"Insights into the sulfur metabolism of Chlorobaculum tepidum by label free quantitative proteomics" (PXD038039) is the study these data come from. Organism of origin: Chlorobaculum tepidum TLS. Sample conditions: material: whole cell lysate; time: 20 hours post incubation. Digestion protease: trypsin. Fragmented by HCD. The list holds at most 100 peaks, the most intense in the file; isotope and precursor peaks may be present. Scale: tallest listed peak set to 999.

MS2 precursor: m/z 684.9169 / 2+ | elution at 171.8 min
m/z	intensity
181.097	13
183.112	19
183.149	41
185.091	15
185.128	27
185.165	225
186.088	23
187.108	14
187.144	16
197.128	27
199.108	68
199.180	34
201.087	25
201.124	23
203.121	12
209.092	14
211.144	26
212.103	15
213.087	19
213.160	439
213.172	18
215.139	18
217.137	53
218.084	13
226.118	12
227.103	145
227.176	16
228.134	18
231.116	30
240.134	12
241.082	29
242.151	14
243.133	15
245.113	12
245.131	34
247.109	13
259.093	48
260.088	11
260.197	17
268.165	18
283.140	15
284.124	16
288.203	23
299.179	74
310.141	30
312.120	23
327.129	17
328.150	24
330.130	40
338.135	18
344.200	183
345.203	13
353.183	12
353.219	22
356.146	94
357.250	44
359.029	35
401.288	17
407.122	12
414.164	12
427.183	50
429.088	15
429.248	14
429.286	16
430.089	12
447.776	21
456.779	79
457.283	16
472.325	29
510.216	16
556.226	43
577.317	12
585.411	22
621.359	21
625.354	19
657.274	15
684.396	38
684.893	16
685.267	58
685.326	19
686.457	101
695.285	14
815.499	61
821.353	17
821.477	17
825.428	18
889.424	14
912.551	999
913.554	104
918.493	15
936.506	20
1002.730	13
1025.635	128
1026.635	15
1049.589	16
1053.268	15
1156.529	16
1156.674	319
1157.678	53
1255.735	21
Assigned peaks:
y2	288.20
y3	401.29
y4	472.33
y5	585.41
y7	815.50
y8	912.55
y8^2	456.78
y9	1025.64
y10	1156.67
y11	1255.74
b2	213.16
b3	344.20
y8-H2O^2	447.78
a2	185.17
int LP-CO	183.15
int IA	185.13
int TI-CO	187.14
int TI-H2O	197.13
int PE-CO	199.11
int LL-CO	199.18
int VM-CO	203.12
int PE-H2O	209.09
int LP	211.14
int TI	215.14
int ML-CO	217.14
int PE	227.10
int LL	227.18
int VM	231.12
int ML	245.13
int PET-H2O	310.14
int PET	328.15
int PETIAL	625.35
b3 13C	345.20
y8^2 13C	457.28
y8 13C	913.55
y9 13C	1026.64
y10 13C	1157.68
Ranked matches:
#1 IVMLPETIALLR: 0.99
Modifications: none
Theoretical neutral mass: 1367.8210 Da
Intensity explained: 70%
Bonds covered: 9 of 11
Taxon: Chlorobaculum tepidum
Order taken from the database: E6-T7, L11-R12
Apparently also in the isolation window: SDGM[+15.9949]PIGFIAIDSIYTPIK/3 at m/z 685.36, with b3 260.09, y2 260.20, y3 357.25, b4 407.12, y5 621.36, b8 821.35, y7 821.48, y8 936.51, y9 1049.59